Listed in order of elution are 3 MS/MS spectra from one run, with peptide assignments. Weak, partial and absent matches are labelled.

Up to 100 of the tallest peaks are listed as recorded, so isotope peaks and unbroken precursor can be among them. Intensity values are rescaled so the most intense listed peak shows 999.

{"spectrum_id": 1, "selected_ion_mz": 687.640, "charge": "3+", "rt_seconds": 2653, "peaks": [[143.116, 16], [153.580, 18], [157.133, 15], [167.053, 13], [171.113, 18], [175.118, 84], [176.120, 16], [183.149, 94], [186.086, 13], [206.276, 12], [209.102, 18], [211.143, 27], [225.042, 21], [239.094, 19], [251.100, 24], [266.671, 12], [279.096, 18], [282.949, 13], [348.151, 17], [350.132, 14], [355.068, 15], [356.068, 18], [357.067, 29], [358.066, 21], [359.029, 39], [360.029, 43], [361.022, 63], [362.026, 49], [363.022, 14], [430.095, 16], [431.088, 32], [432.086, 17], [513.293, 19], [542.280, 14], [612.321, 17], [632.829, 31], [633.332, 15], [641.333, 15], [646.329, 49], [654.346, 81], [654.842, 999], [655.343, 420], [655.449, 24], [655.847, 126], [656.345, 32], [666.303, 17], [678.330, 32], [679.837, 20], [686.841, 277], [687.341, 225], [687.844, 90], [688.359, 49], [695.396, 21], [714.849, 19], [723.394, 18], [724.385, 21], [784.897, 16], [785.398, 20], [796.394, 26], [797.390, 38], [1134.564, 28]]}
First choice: no peptide assigned

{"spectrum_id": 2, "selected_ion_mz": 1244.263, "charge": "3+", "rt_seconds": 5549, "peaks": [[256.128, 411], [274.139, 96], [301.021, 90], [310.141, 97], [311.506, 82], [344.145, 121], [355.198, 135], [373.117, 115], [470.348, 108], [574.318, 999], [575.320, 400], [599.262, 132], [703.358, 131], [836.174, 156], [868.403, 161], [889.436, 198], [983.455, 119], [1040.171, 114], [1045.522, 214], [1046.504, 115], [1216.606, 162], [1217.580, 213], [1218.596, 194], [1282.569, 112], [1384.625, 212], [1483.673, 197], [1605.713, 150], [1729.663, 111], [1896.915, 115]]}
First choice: unassigned

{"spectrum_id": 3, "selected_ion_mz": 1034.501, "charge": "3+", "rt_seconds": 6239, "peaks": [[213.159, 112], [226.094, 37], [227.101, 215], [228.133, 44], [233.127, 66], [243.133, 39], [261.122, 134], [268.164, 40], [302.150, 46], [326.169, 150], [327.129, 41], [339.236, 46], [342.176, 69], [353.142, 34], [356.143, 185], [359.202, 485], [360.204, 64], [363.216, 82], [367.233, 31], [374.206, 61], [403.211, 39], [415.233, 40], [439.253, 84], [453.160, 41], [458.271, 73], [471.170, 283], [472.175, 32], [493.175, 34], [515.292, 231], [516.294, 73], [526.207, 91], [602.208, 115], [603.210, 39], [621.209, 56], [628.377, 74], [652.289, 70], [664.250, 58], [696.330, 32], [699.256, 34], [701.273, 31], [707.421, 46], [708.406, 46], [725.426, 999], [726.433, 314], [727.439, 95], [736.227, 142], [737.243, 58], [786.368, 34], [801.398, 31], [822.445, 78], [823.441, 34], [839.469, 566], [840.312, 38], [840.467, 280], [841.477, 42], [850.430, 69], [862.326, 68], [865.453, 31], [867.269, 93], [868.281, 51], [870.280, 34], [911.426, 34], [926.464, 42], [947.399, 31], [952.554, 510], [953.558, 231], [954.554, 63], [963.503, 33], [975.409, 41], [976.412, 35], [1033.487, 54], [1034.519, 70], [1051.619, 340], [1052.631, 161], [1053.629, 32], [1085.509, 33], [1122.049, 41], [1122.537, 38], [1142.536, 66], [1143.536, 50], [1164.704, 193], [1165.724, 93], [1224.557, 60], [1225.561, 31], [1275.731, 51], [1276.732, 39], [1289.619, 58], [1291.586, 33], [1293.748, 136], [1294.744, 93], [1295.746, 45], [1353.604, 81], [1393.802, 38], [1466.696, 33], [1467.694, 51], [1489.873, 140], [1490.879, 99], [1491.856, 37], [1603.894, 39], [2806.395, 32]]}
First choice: unassigned

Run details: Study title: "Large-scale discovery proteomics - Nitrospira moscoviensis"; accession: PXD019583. The sample material stems from Nitrospira moscoviensis. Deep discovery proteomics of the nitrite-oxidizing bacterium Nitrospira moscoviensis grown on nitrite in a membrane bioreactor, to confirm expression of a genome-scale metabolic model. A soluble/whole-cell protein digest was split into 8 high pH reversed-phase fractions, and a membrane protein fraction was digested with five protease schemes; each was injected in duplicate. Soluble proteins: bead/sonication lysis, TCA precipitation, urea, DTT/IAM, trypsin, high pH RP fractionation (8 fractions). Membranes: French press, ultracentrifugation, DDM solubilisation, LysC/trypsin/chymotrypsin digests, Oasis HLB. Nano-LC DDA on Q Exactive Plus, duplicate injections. Conditions of this sample: run type: fraction series; strain: M-1; genome: NZ_CP011801.1; material: cells; medium: NOB mineral salts medium with nitrite; setting: membrane bioreactor, steady state; extract: soluble protein fraction, high pH reversed-phase fractionated; fraction: high pH fraction 6. Digestion of the proteins employed trypsin.